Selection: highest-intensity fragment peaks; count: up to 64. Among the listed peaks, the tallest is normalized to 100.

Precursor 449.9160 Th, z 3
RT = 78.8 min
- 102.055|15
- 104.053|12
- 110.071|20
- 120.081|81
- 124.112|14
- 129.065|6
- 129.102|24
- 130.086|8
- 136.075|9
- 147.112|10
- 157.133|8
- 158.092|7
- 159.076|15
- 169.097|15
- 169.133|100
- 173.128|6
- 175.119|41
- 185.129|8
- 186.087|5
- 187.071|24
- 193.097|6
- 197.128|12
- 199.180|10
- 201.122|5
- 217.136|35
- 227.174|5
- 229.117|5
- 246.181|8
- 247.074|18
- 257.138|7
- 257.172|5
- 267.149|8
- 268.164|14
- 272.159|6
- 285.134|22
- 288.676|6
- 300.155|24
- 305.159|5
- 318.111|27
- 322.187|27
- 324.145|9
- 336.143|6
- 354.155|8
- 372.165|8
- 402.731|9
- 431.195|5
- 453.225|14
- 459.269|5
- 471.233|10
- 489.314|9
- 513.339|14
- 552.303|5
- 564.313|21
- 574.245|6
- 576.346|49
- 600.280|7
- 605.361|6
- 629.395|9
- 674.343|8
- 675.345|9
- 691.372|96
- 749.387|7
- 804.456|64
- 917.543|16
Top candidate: LMDALIDSSVKR - firm
PTMs: none; Error: +2.5 ppm; Backbone bonds with an ion: 7 of 11; Neutral mass: 1346.726 Da; Residues the ladder does not order: L1-M2, D3-A4, S9-K11
Marked peaks: y1 at 175.119; y4 at 489.314; y5 at 576.346; y5^2 at 288.676; y6 at 691.372; y7 at 804.456; y7^2 at 402.731; y8 at 917.543; y8^2 at 459.269; y10^2 at 552.303; b4 at 431.195; y1-NH3 at 158.092; y6-NH3 at 674.343; a2 at 217.136; internal DAL at 300.155; internal MDA at 318.111; M immonium at 104.053

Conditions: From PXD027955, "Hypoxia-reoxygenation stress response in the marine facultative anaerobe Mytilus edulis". Derived from Mytilus edulis. Conditions of this sample: material: digestive gland mitochondria; extract: phosphoprotein enrichment; treatment: hypoxia-reoxygenation (10 min anoxia, 15 min reoxygenation). Proteolysis: trypsin. Instrument: Q Exactive.